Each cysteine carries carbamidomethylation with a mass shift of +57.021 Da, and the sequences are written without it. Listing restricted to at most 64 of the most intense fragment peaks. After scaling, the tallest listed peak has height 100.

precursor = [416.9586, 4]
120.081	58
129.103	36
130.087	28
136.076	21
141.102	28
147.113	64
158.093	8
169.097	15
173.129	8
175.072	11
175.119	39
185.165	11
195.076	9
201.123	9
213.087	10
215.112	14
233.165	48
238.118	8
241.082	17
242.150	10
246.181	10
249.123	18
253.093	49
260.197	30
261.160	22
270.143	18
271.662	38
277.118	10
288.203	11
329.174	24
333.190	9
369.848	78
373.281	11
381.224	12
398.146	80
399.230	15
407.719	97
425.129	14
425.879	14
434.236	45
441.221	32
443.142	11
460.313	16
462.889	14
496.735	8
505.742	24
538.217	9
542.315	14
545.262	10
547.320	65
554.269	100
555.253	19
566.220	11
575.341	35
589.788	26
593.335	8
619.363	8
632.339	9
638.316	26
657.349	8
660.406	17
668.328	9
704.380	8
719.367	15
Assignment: IFEPAPESHN[Deamidated]GRPGR (99%)
Elemental formula: C72H109N23O23 | Calculated mass: 1663.8067 Da | Precursor mass error: -0.8 ppm | Explained intensity: 39% | Cleavages seen: 9 of 14 | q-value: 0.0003 | Observed mass: 1663.805 Da | Order taken from the database: I1-F2, S8-H9, G11-G14
Labelled peaks:
120.081	58 (imm F)
129.103	36 (n/a)
130.087	28 (n/a)
136.076	21 (n/a)
141.102	28 (n/a)
147.113	64 (n/a)
158.093	8 (y1-NH3)
169.097	15 (n/a)
173.129	8 (n/a)
175.072	11 (n/a)
175.119	39 (y1)
185.165	11 (n/a)
195.076	9 (n/a)
201.123	9 (n/a)
213.087	10 (n/a)
215.112	14 (y2-NH3)
233.165	48 (a2)
238.118	8 (n/a)
241.082	17 (n/a)
242.150	10 (n/a)
246.181	10 (n/a)
249.123	18 (n/a)
253.093	49 (n/a)
260.197	30 (n/a)
261.160	22 (b2)
270.143	18 (n/a)
271.662	38 (y5^2)
277.118	10 (n/a)
288.203	11 (n/a)
329.174	24 (y6^2)
333.190	9 (n/a)
369.848	78 (y10^3)
373.281	11 (n/a)
381.224	12 (n/a)
398.146	80 (n/a)
399.230	15 (n/a)
407.719	97 (n/a)
425.129	14 (n/a)
425.879	14 (y12^3)
434.236	45 (n/a)
441.221	32 (y8^2)
443.142	11 (n/a)
460.313	16 (n/a)
462.889	14 (n/a)
496.735	8 (y9-H2O^2)
505.742	24 (y9^2)
538.217	9 (n/a)
542.315	14 (y5)
545.262	10 (y10-H2O^2)
547.320	65 (n/a)
554.269	100 (y10^2)
555.253	19 (n/a)
566.220	11 (PESHN[Deamidated] internal)
575.341	35 (n/a)
589.788	26 (y11^2)
593.335	8 (n/a)
619.363	8 (n/a)
632.339	9 (n/a)
638.316	26 (y12^2)
657.349	8 (y6)
660.406	17 (n/a)
668.328	9 (n/a)
704.380	8 (n/a)
719.367	15 (n/a)

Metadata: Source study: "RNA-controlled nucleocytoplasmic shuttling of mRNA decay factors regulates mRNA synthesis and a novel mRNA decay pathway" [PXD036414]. The sample analysed here came from Saccharomyces cerevisiae. Conditions of this sample: treatment: anti-FLAG pull-down (bait Xrn1-FLAG); extract: SDS-PAGE in-gel tryptic digest. The peptides come from proteins digested with trypsin. The peptide ions were fragmented by HCD; the mass spectrometer was Q Exactive.